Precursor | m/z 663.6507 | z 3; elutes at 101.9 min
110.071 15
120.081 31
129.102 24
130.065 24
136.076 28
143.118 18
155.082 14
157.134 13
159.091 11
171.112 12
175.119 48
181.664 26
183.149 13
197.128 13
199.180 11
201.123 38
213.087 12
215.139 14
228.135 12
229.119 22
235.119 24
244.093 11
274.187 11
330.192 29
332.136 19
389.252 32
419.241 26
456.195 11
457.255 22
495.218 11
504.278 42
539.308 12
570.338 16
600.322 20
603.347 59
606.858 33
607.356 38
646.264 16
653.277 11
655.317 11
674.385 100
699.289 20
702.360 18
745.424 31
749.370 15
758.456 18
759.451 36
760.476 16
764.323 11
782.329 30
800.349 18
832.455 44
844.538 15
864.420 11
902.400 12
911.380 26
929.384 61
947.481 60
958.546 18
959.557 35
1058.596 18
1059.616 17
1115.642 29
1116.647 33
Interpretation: HPDYWTEIDSAAVDTIR
Posterior probability: 99%
Formula: C88H129N23O30
Theoretical neutral mass: 1987.9276 Da
Precursor error: +1.4 ppm
Explained intensity: 51%
Cleavages seen: 11 of 16
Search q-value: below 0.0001
Observed mass: 1987.930 Da
Matched peaks: 110.071: immonium H, 136.076: immonium Y, 143.118: internal AV-CO, 159.091: immonium W, 171.112: internal AV, 175.119: y(1), 197.128: internal TI-H2O, 201.123: internal ID-CO, 213.087: internal PD, 215.139: internal TI, 229.119: internal ID, 235.119: b(2), 332.136: b(3)-H2O, 389.252: y(3), 456.195: b(7)-H2O^2, 504.278: y(4), 603.347: y(5), 674.385: y(6), 699.289: b(5), 745.424: y(7), 782.329: b(6)-H2O, 832.455: y(8), 911.380: b(7)-H2O, 929.384: b(7), 947.481: y(9)

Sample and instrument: Organism of origin: Mycobacterium tuberculosis H37Rv. For digestion, trypsin was used. These spectra were measured on Orbitrap Eclipse.